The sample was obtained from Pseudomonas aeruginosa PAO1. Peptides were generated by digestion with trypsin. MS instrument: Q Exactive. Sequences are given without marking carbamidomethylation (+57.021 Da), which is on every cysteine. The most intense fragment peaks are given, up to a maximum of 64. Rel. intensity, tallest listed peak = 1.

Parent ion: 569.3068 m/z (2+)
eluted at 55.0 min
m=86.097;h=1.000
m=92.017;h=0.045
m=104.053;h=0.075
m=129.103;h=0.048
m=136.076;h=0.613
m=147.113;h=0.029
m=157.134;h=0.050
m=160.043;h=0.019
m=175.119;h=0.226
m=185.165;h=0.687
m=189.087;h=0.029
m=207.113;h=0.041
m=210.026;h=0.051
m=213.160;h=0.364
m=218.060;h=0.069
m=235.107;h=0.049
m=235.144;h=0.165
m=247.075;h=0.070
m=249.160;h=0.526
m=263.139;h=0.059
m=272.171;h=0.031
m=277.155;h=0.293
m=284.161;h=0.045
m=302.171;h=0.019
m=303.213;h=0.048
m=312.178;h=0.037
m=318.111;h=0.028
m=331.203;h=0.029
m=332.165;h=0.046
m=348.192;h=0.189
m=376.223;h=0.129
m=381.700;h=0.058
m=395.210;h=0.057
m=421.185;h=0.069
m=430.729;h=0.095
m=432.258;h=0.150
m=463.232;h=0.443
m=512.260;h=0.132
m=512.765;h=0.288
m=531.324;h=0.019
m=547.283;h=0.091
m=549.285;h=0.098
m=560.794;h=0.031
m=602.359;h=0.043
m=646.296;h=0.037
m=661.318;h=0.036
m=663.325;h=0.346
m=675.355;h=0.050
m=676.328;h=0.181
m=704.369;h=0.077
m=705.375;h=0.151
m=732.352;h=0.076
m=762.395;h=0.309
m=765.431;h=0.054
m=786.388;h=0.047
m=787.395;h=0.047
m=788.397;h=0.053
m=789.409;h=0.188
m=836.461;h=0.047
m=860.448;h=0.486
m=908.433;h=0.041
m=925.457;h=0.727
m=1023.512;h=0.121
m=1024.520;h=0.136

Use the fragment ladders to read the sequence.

The precursor's neutral mass is 1136.599 Da, given m/z 569.3068 and charge 2+.

y series from the C-terminal end, starting value H2O + H+ (19.018):
y1 175.119: +156.101 = R
y3 421.185: +246.066 = a gap consistent with D + M
y4 549.285: +128.100 = K
y5 663.325: +114.040 = N
y6 762.395: +99.070 = V
y7 925.457: +163.062 = Y
y8 1024.520: +99.063 = V
Remaining mass between the last y ion and MH+: 113.09 = L/I

b series, N-terminal residue first, counted from a proton (1.007):
b2 213.160: +212.153 = a gap consistent with L/I + V
b3 376.223: +163.063 = Y

These singly charged ions give only part of the sequence: LVYVNK(246.066 Da)R. L stands for leucine or isoleucine, which have the same mass.

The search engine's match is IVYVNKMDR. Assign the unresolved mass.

The gap of 246.066 is MD, calculated 246.067.
The peptide's calculated mass is 1136.601 Da.

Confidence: 99%
Fragment ions:
175.119 → y1
421.185 → y3
549.285 → y4
663.325 → y5
332.165 → y5 2+
762.395 → y6
381.700 → y6 2+
925.457 → y7
463.232 → y7 2+
1024.520 → y8
512.765 → y8 2+
213.160 → b2
376.223 → b3
646.296 → y5-NH3
908.433 → y7-NH3
185.165 → a2
560.794 → precursor-NH3 2+
235.144 → int(VY-CO)
247.075 → int(MD)
263.139 → int(VY)
86.097 → imm(L/I)
104.053 → imm(M)
136.076 → imm(Y)